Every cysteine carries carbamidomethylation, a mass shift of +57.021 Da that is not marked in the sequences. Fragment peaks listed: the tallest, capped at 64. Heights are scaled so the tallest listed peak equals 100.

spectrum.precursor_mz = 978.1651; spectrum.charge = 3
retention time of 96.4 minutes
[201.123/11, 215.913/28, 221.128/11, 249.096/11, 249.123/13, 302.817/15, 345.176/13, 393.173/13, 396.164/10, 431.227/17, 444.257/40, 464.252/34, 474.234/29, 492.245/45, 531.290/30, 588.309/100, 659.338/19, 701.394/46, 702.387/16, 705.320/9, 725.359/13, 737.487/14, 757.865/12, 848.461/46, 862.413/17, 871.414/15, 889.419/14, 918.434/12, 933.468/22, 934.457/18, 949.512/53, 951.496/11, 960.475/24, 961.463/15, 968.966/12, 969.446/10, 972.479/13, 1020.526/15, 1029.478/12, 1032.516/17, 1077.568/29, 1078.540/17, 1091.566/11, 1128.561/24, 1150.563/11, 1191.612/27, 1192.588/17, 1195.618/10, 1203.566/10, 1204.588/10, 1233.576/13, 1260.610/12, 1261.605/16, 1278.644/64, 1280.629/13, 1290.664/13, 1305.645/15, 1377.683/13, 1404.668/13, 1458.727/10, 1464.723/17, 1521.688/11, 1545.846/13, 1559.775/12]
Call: (ac)-ICEFLGRPLGEEALSSVVAHSAFAAMK
ID confidence: very low, 30%
Not ruled out: anything else [moderate, 70%]
Precursor neutral mass: 2931.473 Da
Assignments:
mz,ion
705.320,b5+
725.359,y7+
757.865,b13++
862.413,y8+
918.434,b7+
972.479,prec-NH3+++
1032.516,y10+
1128.561,b9+
1305.645,y13+

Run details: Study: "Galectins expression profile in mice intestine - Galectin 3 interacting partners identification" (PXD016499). Source organism: Mus musculus. Sample details: strain: C57BL/6; material: jejunum enterocytes. The protein sample was treated with trypsin for digestion. For these spectra the fragmentation method was HCD.